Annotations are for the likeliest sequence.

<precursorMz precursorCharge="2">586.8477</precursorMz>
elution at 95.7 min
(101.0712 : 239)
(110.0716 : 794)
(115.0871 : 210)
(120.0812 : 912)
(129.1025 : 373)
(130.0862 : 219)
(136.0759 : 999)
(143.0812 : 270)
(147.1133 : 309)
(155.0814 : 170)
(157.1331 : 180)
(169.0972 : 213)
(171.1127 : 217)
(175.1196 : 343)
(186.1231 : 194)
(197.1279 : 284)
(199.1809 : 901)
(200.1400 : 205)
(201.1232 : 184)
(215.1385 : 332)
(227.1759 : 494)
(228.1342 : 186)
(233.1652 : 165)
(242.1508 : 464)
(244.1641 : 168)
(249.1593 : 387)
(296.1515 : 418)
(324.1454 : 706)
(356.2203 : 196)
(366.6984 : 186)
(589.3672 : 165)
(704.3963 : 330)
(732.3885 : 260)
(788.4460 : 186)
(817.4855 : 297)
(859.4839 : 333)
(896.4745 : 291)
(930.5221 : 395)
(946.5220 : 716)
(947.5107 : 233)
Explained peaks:
y1 +K	147.1133
y5	589.3672
y6 +D	704.3963
y7 +L	817.4855
y8 +E	946.5220
b2 +LL	227.1759
b3 +E	356.2203
y1-H2O	129.1025
y1-NH3	130.0862
y2-H2O	186.1231
a2	199.1809
What it could be:
  LLELDSLK[Carbamidomethyl]GK (confidence 70%)
Observed mass: 1171.681 Da

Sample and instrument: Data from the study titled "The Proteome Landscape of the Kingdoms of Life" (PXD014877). The sample: organism: Gallus gallus; fraction: high-pH fraction 7. Proteolysis was carried out with trypsin. Instrument: Q Exactive (fragmentation by HCD).